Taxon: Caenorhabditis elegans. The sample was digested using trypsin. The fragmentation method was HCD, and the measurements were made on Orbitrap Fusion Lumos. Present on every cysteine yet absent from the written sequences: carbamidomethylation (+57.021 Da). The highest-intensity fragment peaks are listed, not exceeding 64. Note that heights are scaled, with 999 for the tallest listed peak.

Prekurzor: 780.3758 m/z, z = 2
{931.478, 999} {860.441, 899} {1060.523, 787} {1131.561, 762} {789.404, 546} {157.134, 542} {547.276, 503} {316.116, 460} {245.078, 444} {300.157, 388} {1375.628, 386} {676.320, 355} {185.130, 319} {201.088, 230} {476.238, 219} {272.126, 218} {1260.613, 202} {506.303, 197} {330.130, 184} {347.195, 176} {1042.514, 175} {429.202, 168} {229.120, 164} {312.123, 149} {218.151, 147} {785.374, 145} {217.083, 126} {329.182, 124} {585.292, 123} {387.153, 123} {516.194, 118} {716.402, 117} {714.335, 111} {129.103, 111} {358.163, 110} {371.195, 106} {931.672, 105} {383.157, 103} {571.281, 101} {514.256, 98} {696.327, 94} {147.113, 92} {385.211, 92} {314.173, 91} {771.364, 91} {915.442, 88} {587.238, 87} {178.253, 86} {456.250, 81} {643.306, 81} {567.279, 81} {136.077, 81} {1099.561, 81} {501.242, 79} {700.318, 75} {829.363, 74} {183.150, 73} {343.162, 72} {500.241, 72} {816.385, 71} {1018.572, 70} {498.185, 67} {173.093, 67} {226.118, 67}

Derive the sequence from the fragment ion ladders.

The precursor at m/z 780.3758 with charge 2+ has a neutral mass of 1558.737 Da.

y ladder as read from the C-terminus, with water plus a proton (19.018) as the base:
y1 147.113: +128.095 = K
y2 218.151: +71.038 = A
y3 347.195: +129.044 = E
y4 476.238: +129.043 = E
y5 547.276: +71.038 = A
y6 676.320: +129.044 = E
y7 789.404: +113.084 = L/I
y8 860.441: +71.037 = A
y9 931.478: +71.037 = A
y10 1060.523: +129.045 = E
y11 1131.561: +71.038 = A
y12 1260.613: +129.052 = E
y13 1375.628: +115.015 = D
Beyond the last y ion, up to the whole peptide (MH+): 184.12 = possibly A + L/I

b series, N-terminal end first, starting from the mass of a proton (1.007):
b2 185.130: +184.123 = possibly A + L/I
b3 300.157: +115.027 = D
b4 429.202: +129.045 = E
b5 500.241: +71.039 = A
b7 700.318: +200.077 = possibly A + E
b8 771.364: +71.046 = A

Sequence with mass gaps: [gap 184.123]DEAEAALEAEEAK. I and L are not distinguished.

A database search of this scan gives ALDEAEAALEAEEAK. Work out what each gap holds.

184.123 = AL (calculated 184.121)
Calculated mass 1558.736 Da; observed 1558.737 Da.

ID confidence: secure, 99%
Fragment assignments: 147.113 y1, 218.151 y2, 347.195 y3, 476.238 y4, 547.276 y5, 676.320 y6, 789.404 y7, 860.441 y8, 931.478 y9, 1060.523 y10, 1131.561 y11, 1260.613 y12, 1375.628 y13, 185.130 b2, 300.157 b3, 429.202 b4, 500.241 b5, 700.318 b7, 771.364 b8, 129.103 y1-H2O, 329.182 y3-H2O, 1042.514 y10-H2O, 157.134 a2, 173.093 int. EA-CO, 201.088 int. EA, 217.083 int. DE-CO, 229.120 int. LD, 245.078 int. DE, 272.126 int. AEA, 312.123 int. EAE-H2O, 314.173 int. ALE, 316.116 int. DEA, 330.130 int. EAE, 343.162 int. AEAA, 358.163 int. LDE, 385.211 int. EAAL